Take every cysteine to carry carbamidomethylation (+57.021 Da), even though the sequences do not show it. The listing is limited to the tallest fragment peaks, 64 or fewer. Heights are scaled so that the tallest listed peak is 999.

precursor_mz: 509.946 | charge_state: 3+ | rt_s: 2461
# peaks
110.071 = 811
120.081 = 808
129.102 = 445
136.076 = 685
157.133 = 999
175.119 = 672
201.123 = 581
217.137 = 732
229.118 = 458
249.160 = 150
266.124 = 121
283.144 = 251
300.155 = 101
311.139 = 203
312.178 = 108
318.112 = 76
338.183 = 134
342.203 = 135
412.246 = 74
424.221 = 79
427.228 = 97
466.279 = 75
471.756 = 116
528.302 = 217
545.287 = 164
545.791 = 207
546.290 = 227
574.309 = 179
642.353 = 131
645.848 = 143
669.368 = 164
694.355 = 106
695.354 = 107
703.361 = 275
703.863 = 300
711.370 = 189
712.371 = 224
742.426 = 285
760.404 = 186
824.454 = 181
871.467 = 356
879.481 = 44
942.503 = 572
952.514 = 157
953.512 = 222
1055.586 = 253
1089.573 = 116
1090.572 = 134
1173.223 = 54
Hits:
1. MLDILAEYLKYR | 99%
Mods: none; Formula: C71H114N16O19S; Matched intensity: 34%; Backbone bonds with an ion: 8 of 11; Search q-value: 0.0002; From protein: Chromodomain-helicase-DNA-binding protein 1 (CHD1, O14646); Position in protein: 816-827; Organism: Homo sapiens; Precursor neutral mass: 1526.816 Da; Order not fixed by the main ion series: M1-L2, D3-I4, Y8-L9
Labelled peaks:
217.137,a2+
136.076,imm Y
175.119,y1+
942.503,y7+
871.467,y6+
742.426,y5+
1055.586,y8+
528.302,y8++
342.203,int. LDI
338.183,y2+
642.353,y10++
471.756,y7++
427.228,y6-H2O++
466.279,y3+

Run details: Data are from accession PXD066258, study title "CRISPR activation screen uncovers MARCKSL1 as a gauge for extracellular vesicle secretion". Organism: Homo sapiens. The protease here was trypsin. Peptide fragmentation: HCD.